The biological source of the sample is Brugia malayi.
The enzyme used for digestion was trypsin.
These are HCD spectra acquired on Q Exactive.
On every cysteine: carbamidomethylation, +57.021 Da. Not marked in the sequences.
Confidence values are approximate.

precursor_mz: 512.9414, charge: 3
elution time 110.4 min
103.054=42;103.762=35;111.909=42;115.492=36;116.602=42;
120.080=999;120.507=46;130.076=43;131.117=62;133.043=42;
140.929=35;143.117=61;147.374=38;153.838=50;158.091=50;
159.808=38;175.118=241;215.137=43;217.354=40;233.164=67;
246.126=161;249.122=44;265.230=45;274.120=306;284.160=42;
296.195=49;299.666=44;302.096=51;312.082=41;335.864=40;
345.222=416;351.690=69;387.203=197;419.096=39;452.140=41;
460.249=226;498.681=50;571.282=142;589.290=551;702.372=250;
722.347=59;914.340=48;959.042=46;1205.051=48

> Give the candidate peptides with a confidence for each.
LCLISTFIEDGIR, 98%

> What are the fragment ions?
175.12 y1+, 345.22 y3+, 460.25 y4+, 589.29 y5+, 702.37 y6+, 351.69 y6++, 274.12 b2+, 387.20 b3+, 158.09 y1-NH3+, 571.28 y5-H2O+, 246.13 a2+, 249.12 internal TF, 302.10 internal EDG, 120.08 imm(F), 133.04 imm(C(cam))

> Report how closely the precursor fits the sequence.
The expected m/z is 512.9412, making the error +0.4 ppm.

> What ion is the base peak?
The peak at m/z 120.080 comes from imm(F), that is, the immonium ion of phenylalanine.

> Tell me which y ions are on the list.
y1, y3, y4, y5 and y6.